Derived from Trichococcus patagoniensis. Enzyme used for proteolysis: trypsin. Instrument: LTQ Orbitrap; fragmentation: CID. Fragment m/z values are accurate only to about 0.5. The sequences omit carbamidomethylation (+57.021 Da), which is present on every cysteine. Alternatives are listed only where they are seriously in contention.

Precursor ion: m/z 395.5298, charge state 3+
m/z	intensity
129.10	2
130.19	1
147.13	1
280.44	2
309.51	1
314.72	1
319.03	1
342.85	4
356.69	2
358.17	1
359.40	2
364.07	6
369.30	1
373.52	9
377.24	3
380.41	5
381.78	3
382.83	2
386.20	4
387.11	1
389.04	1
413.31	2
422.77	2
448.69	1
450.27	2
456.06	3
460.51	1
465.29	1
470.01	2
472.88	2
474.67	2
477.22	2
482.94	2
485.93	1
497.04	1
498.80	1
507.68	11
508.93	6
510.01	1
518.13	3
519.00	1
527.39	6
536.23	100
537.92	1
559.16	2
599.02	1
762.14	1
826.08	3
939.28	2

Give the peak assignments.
{"b6^2+": 356.69, "y6-NH3^2+": 373.52, "y6^2+": 381.78, "y7^2+": 450.27, "y4-NH3": 456.06, "b8^2+": 470.01, "y8^2+": 507.68, "y9^2+": 536.23, "b7": 826.08}

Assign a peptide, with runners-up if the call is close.
#1 IGDHCENIVK (confidence 99%)

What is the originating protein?
Phosphate:Na+ symporter (C8U37_103184, A0A2T5IPQ2), residues 422 to 431.